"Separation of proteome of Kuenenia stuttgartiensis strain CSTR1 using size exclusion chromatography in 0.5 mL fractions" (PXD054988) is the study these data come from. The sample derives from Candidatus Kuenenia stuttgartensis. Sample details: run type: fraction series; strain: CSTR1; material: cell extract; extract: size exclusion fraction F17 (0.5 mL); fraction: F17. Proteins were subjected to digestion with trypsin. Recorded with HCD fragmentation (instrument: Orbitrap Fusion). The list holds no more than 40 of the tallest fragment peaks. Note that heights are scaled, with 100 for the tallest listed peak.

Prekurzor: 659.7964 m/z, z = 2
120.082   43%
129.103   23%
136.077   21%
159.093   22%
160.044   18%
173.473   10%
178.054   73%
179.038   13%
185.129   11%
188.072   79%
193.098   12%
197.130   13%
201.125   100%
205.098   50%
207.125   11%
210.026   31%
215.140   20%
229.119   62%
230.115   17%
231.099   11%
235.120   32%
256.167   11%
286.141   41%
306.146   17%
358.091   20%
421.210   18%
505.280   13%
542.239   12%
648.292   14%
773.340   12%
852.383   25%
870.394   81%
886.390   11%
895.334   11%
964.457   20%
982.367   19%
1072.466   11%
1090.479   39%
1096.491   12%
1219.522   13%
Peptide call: VEGYPHSWGTW, 0.99
Elemental formula: C63H79N15O17
Calculated mass: 1317.5778 Da
Precursor mass error: +0.3 ppm
Share of listed intensity explained: 51%
Backbone bonds with an ion: 7 of 10
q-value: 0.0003
Protein match: Hydrazine synthase subunit alpha (kuste2861, Q1Q0T2)
Interpreted peaks:
  136.077 Imm-Y
  159.093 Imm-W
  201.125 a2
  205.098 y1
  207.125 int PH-CO
  229.119 b2
  235.120 int PH
  286.141 b3
  306.146 y2
  773.340 y6
  852.383 y7-H2O
  870.394 y7
  1072.466 y9-H2O
  1090.479 y9
  1096.491 b10-H2O
  1219.522 y10